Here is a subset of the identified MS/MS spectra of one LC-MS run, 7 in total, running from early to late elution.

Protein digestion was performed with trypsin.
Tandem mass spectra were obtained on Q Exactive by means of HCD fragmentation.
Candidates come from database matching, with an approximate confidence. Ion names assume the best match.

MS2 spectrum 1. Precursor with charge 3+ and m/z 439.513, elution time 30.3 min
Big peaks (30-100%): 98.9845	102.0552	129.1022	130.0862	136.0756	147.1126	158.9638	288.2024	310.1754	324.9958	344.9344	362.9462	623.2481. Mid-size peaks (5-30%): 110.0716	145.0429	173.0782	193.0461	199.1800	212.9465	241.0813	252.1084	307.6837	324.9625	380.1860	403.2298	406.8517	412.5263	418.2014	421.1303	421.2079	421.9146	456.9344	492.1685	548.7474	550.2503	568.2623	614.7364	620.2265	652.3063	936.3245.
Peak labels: 102.0552 imm(E), 129.1022 y(1)-H2O, 130.0862 y(1)-NH3, 136.0756 imm(Y), 147.1126 y(1), 193.0461 a(2), 310.1754 y(2), 421.1303 internal C[+45.9877]RD, 421.2079 y(3)-H2O, 492.1685 b(4), 548.7474 y(8)^2, 550.2503 y(4)-H2O, 568.2623 y(4), 614.7364 y(9)-NH3^2, 620.2265 b(5), 623.2481 y(9)^2
Leading candidate: AC[+45.9877]RDQEEEYK
Confidence: high
Competing matches: none found

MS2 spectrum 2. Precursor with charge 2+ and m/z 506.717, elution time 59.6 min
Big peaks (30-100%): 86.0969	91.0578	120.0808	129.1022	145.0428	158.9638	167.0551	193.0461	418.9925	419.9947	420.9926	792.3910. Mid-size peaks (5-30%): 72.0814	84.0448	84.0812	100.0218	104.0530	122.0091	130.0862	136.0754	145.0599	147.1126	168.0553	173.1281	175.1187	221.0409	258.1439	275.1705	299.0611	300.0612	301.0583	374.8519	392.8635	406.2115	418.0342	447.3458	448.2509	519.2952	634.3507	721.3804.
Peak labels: 84.0448 imm(E-H2O), 84.0812 imm(K-NH3), 86.0969 imm(L/I), 104.0530 imm(M), 129.1022 y(1)-H2O, 130.0862 y(1)-NH3, 147.1126 y(1), 193.0461 a(2), 221.0409 b(2), 258.1439 y(2)-NH3, 275.1705 y(2), 406.2115 y(3), 519.2952 y(4), 792.3910 y(7)
Leading candidate: AC[+45.9877]GSEIMQK
Confidence: high
Competing matches: none found

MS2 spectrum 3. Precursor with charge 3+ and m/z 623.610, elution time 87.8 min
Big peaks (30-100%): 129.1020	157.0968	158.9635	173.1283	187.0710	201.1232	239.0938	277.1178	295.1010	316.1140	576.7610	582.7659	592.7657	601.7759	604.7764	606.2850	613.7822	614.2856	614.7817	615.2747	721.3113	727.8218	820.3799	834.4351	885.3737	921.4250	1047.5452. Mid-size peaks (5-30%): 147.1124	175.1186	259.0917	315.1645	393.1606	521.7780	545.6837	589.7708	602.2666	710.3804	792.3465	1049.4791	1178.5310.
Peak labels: 129.1020 a(2), 147.1124 y(1), 157.0968 b(2), 316.1140 internal GEE, 393.1606 y(3), 589.7708 y(10)^2, 606.2850 y(5), 721.3113 y(6), 727.8218 y(12)^2, 792.3465 y(13)^2, 820.3799 y(7), 885.3737 y(15)^2, 921.4250 y(8), 1049.4791 y(9), 1178.5310 y(10)
Leading candidate: VGEEFEEQTVDGRPC[+45.9877]K
Confidence: high
Competing matches: none found

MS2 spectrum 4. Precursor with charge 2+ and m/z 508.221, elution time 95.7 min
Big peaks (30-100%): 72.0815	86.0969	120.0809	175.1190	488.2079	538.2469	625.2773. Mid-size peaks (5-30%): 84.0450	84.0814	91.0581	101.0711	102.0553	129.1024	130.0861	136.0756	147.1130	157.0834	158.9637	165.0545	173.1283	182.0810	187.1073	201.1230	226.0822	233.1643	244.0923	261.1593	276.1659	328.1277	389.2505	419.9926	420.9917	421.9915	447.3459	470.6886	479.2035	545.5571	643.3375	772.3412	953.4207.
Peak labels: 84.0450 imm(E-H2O), 86.0969 imm(L/I), 102.0553 a(1), 120.0809 imm(F), 175.1190 y(1), 226.0822 b(2)-H2O, 244.0923 b(2), 276.1659 y(2), 389.2505 y(3), 538.2469 y(4), 625.2773 y(5), 772.3412 y(6)
Leading candidate: ENFSC[+45.9877]LTR
Confidence: high
Competing matches: none found

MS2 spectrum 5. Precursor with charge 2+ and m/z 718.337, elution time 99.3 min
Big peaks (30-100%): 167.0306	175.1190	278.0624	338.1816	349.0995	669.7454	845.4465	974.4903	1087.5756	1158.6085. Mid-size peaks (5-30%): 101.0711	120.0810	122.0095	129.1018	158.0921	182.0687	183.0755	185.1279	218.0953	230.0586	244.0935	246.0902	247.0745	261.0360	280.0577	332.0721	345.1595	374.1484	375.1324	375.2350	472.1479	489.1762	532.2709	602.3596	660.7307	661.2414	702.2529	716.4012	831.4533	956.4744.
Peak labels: 101.0711 imm(Q), 122.0095 a(1), 158.0921 y(1)-NH3, 175.1190 y(1), 185.1279 internal AL, 244.0935 internal EN, 261.0360 b(2)-NH3, 278.0624 b(2), 332.0721 b(3)-NH3, 349.0995 b(3), 375.2350 y(3), 602.3596 y(5), 702.2529 b(6)-H2O, 716.4012 y(6), 845.4465 y(7), 956.4744 y(8)-H2O, 974.4903 y(8), 1087.5756 y(9), 1158.6085 y(10)
Leading candidate: C[+45.9877]QALEENNLSLR
Confidence: high
Competing matches: none found

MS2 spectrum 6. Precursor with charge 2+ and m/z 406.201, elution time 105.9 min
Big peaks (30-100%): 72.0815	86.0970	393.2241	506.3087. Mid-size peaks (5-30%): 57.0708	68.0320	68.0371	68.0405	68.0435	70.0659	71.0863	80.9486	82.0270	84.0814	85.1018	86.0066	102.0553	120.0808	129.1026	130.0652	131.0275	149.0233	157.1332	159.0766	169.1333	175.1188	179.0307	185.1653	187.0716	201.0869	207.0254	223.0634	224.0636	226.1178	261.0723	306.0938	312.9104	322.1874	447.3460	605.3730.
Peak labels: 72.0815 imm(V), 86.0970 imm(L/I), 120.0808 imm(F), 175.1188 y(1), 179.0307 a(2), 207.0254 b(2), 306.0938 b(3), 322.1874 y(2), 393.2241 y(3), 506.3087 y(4), 605.3730 y(5)
Leading candidate: GC[+45.9877]VLAFR
Confidence: high
Competing matches: none found

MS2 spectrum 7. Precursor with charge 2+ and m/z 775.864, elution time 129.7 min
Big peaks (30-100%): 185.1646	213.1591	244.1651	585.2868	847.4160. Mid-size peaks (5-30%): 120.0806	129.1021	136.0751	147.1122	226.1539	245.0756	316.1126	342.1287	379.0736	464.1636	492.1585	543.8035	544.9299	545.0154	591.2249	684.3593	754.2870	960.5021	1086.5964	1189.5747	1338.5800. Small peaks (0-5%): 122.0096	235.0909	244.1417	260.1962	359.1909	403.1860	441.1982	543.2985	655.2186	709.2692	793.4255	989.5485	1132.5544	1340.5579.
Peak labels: 129.1021 y(1)-H2O, 136.0751 imm(Y), 147.1122 y(1), 185.1646 a(2), 213.1591 b(2), 226.1539 y(2)-H2O, 244.1651 y(2), 245.0756 internal ED, 342.1287 internal PED, 359.1909 y(3), 379.0736 internal C[+45.9877]GGD, 441.1982 internal VPED, 585.2868 y(5), 591.2249 b(6), 684.3593 y(6), 847.4160 y(7), 960.5021 y(8), 1132.5544 y(10), 1189.5747 y(11), 1338.5800 y(12)
Leading candidate: VLC[+45.9877]GGDIYVPEDPK
Confidence: high
Competing matches: none found